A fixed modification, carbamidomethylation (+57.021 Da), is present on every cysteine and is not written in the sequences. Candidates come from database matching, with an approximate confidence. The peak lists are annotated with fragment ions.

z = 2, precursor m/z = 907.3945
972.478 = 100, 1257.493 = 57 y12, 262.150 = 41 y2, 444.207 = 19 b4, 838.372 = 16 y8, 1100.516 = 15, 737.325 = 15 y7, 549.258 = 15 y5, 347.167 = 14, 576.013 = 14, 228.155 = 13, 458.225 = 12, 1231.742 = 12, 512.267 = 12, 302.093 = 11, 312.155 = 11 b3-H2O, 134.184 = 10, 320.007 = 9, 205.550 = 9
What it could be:
* LTDNIGCAMTGMTADSR (high)
Mods: only the fixed ones
Bonds covered: 6 of 16

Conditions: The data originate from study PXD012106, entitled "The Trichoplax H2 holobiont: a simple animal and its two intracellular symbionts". Species sampled: Trichoplax sp. H2. Recorded for this sample: material: whole animals. The protein sample was treated with trypsin for digestion. Peptides were fragmented with HCD and the spectra were recorded on Q Exactive.